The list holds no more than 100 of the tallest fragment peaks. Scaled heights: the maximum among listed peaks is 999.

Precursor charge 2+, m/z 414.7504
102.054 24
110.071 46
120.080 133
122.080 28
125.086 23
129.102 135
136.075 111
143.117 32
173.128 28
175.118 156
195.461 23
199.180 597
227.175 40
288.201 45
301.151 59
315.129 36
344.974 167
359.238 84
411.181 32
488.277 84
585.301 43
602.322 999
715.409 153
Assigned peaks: y1 (175.118) | y2 (288.201) | y3 (359.238) | y4 (488.277) | y5 (602.322) | y6 (715.409) | b2 (227.175) | y5-NH3 (585.301) | a2 (199.180) | internal NEA (315.129) | imm(E) (102.054)
Suggested sequence: LINEALR (very high)
Modified residues: none
Formula: C36H65N11O11
Calculated mass: 827.4865 Da
Mass error: -0.3 ppm
Matched intensity: 73%
From protein: protein-N(pi)-phosphohistidine--D-fructose phosphotransferase (VC_1826, Q9KR21)
Taxon: Vibrio cholerae
Measured neutral mass: 827.486 Da

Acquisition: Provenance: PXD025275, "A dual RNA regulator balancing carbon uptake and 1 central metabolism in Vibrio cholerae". Sample origin: Vibrio cholerae O1 biovar El Tor str. N16961. Sample details: material: cell lysate immunoprecipitate; genotype: wild type with SPA-tagged vcdP over-expression plasmid; treatment: anti-FLAG pull-down; medium: LB; time: mid-log phase. Digestion enzyme: trypsin. Mass spectrometer: Q Exactive Plus. Fragmentation method: HCD.